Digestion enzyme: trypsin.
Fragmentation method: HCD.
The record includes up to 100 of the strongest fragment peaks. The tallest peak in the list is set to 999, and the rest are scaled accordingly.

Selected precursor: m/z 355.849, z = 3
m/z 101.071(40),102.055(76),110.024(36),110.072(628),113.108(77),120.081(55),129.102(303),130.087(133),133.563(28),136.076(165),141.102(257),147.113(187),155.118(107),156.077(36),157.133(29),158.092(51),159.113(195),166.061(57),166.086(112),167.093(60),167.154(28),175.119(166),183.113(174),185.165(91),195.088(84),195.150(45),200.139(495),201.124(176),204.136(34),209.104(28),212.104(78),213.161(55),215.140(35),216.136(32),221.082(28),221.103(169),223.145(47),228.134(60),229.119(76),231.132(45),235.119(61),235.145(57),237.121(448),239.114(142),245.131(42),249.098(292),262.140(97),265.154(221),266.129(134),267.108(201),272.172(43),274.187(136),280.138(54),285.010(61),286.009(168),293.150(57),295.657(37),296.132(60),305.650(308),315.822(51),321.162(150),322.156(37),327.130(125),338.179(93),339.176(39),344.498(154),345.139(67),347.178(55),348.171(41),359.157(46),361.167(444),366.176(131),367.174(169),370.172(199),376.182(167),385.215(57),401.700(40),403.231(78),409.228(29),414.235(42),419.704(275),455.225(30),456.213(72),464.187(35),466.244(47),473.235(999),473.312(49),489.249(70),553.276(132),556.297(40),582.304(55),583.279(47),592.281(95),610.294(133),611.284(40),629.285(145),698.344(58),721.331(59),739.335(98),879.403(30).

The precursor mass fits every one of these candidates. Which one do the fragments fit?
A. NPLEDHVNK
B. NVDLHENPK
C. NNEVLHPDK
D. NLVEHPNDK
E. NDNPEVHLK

NLVEHPNDK, choice D.

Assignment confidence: 99%
Identified fragments:
102.055 → imm. E
110.072 → imm. H
129.102 → y1-H2O
130.087 → y1-NH3
147.113 → y1
185.165 → int(LV-CO)
200.139 → a2
201.124 → int(VE-CO)
212.104 → int(PN)
213.161 → int(LV)
228.134 → b2
229.119 → int(VE)
235.119 → int(HP)
237.121 → y4^2
239.114 → int(EH-CO)
249.098 → int(EH-H2O)
262.140 → y2
267.108 → int(EH)
280.138 → y7^3
305.650 → y5^2
327.130 → int(PND)
359.157 → y3-NH3
361.167 → y6-H2O^2
366.176 → int(VEH)
370.172 → y6^2
376.182 → y3
419.704 → y7^2
455.225 → y4-H2O
456.213 → y4-NH3
464.187 → int(HPND)
473.235 → y4
592.281 → y5-H2O
610.294 → y5
721.331 → y6-H2O
739.335 → y6